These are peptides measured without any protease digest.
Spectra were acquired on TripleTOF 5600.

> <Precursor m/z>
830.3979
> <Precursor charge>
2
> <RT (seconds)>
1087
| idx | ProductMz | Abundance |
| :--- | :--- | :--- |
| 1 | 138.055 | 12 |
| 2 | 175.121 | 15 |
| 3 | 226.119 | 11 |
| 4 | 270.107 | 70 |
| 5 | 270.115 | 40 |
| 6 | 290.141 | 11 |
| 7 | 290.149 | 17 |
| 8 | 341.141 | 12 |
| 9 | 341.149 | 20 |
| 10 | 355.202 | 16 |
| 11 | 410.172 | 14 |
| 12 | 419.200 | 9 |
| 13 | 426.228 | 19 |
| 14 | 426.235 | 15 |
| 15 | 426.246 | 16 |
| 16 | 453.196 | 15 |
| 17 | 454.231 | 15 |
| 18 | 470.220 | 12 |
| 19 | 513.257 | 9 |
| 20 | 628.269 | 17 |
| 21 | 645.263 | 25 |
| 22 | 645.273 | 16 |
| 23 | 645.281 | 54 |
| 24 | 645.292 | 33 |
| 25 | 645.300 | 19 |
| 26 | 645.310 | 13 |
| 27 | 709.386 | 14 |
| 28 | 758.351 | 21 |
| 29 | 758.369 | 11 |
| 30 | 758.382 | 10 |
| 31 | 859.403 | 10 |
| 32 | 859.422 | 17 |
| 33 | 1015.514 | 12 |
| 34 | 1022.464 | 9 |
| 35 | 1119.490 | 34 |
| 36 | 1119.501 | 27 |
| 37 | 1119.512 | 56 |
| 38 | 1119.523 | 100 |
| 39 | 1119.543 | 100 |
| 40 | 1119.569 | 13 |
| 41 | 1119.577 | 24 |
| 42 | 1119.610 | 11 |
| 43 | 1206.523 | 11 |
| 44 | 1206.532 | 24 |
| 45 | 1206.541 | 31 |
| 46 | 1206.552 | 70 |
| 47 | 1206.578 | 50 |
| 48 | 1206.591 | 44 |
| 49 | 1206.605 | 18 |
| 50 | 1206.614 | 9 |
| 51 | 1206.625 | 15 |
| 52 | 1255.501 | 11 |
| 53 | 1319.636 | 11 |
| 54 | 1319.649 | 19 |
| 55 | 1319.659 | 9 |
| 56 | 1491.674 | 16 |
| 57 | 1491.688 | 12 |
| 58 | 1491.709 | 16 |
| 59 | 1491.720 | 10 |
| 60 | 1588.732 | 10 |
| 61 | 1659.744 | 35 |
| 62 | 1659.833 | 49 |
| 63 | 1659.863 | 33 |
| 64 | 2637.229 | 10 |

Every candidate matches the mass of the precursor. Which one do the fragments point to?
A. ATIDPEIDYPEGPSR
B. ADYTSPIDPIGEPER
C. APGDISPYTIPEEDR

(C)
b and y ions with a match: 2 for A, 3 for B and 15 for C.

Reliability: 99%
Annotation: {"175.12": "y(1)", "226.12": "b(3)", "270.11": "internal PGD", "290.15": "y(2)", "341.15": "b(4)", "426.24": "a(5)", "454.23": "b(5)", "628.27": "y(5)-NH3", "645.28": "y(5)", "758.37": "y(6)", "859.42": "y(7)", "1015.51": "b(10)", "1022.46": "y(8)", "1119.52": "y(9)", "1206.55": "y(10)", "1319.65": "y(11)", "1491.69": "y(13)", "1588.73": "y(14)"}